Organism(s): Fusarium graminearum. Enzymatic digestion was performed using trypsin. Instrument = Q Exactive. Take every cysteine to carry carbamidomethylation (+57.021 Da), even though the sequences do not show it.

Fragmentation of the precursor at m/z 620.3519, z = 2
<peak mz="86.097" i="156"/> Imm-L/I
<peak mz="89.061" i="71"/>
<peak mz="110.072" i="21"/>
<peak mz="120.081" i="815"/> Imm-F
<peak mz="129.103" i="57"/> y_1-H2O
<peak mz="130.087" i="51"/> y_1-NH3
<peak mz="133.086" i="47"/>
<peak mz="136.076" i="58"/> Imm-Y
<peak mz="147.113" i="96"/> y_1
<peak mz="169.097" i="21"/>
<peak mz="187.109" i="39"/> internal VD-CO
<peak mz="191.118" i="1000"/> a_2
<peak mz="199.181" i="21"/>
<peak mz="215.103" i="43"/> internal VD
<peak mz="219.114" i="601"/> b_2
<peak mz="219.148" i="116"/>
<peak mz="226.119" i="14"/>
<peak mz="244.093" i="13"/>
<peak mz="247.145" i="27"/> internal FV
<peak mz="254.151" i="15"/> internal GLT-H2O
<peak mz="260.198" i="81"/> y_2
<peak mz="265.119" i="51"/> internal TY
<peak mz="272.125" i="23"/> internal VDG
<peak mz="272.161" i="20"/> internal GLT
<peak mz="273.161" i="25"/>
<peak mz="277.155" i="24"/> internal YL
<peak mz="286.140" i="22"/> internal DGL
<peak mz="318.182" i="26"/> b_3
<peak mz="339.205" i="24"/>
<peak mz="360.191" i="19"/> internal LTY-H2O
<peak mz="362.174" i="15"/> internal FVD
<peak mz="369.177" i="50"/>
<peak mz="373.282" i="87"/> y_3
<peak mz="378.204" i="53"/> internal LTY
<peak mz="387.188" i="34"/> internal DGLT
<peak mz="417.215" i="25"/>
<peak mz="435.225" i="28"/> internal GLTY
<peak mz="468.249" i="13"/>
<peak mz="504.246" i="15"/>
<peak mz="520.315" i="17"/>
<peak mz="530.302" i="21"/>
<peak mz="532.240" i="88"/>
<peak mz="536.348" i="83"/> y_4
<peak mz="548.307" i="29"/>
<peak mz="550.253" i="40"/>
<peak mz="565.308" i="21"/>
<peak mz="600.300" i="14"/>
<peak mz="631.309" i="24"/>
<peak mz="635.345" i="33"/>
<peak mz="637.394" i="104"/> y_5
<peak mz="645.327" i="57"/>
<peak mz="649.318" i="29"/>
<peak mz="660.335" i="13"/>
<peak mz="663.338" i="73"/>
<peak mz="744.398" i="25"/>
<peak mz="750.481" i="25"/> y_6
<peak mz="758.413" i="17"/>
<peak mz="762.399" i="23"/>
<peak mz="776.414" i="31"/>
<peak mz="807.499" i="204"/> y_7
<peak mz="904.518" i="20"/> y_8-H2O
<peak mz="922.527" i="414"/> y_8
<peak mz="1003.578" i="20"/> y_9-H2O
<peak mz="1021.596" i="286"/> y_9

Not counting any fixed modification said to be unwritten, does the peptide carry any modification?
None to report.

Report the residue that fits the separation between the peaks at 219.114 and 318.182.
Delta = 99.068; match: valine (V) (residue mass 99.068).

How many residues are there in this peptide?
11 amino acid residues.

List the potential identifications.
AFVDGLTYLLK
Est. probability: 99%

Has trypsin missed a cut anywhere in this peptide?
Zero missed sites.

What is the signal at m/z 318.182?
Ion: b_3. m/z: 318.182. Corresponds to the first 3 residues (AFV), charge 1+.

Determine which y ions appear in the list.
y1, y2, y3, y4, y5, y6, y7, y8 and y9.